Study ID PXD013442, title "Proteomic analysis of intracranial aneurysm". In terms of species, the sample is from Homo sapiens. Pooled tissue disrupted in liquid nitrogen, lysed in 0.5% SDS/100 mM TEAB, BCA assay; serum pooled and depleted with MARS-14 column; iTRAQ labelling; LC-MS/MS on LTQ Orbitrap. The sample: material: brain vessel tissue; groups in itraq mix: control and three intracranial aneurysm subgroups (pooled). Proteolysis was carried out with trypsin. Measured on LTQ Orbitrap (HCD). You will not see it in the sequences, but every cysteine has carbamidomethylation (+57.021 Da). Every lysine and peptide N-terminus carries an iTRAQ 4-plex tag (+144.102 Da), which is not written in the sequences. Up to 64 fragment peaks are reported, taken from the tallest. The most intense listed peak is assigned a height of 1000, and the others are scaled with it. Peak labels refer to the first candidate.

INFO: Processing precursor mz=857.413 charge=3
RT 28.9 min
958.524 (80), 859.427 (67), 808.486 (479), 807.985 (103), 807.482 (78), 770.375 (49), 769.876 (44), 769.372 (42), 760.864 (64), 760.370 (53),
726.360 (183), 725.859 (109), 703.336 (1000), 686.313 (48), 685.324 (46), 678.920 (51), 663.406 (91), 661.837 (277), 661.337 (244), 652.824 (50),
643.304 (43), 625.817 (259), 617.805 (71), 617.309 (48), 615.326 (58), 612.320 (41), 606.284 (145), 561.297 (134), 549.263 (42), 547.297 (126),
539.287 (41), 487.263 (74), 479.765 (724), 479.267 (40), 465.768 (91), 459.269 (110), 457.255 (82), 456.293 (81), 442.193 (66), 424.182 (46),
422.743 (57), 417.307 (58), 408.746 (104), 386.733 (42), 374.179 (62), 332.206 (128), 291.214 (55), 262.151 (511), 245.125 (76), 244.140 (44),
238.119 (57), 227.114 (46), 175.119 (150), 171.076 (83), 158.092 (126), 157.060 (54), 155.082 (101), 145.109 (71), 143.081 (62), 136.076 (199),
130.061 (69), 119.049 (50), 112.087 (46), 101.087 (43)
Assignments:
175.119  y1
262.151  y2
549.263  y5
606.284  y6
703.336  y7
859.427  y9
417.307  b1
422.743  b4 2+
958.524  b5
479.765  b5 2+
561.297  b6 2+
625.817  b7 2+
661.337  b8 2+
725.859  b9 2+
769.372  b10 2+
158.092  y1-NH3
244.140  y2-H2O
245.125  y2-NH3
685.324  y7-H2O
686.313  y7-NH3
663.406  b3-H2O
332.206  b3-H2O 2+
617.309  b7-NH3 2+
652.824  b8-NH3 2+
760.370  b10-H2O 2+
760.864  b10-NH3 2+
155.082  internal PG
442.193  internal PGTAD
112.087  imm R-NH3
136.076  imm Y
145.109  intact tag
617.805  b7-NH3 2+ M+1
661.837  b8 2+ M+1
726.360  b9 2+ M+1
769.876  b10 2+ M+1
770.375  b10 2+ M+2
Sequence: KYTYNYEAESSSGVPGTADSR
ID confidence: confident, 99%
Elemental formula: C105[13C]6H168N28[15N]2O40
Intensity explained: 71%
Bonds covered: 14 of 20
Organism: Homo sapiens